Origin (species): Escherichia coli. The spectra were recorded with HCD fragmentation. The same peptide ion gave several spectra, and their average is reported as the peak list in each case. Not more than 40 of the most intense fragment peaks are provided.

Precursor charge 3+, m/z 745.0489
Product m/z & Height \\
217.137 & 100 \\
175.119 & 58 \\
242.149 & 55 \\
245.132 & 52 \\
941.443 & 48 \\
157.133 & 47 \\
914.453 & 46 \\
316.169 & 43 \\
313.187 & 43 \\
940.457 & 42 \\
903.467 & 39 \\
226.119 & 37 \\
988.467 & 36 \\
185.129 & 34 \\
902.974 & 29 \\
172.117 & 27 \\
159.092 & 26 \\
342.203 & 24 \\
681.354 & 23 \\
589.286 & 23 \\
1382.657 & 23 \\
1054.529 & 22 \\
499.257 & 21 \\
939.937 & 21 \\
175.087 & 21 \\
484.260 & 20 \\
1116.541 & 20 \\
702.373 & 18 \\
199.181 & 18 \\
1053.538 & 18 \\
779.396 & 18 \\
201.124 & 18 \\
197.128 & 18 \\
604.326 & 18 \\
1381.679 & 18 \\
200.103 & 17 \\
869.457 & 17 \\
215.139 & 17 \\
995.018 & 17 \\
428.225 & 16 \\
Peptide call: LDLVYLPM(+15.99)GVTTPDIWGGNR (confidence 0.90)
Elemental formula: C101H157N25O30S
Theoretical neutral mass: 2232.1249 Da
Intensity explained: 23%
Bond coverage: 7 of 19
Protein match: Quinoprotein glucose dehydrogenase (gcd, P15877)
Order taken from the database: L1-L3, V4-Y5, L6-V10, P13-D14, W16-N19
Assigned peaks: 175.119 -> y1 | 589.286 -> y5 | 702.373 -> y6 | 914.453 -> y8 | 1116.541 -> y10 | 342.203 -> b3 | 604.326 -> b5 | 499.257 -> y9-H2O^2 | 201.124 -> a2 | 159.092 -> Imm-W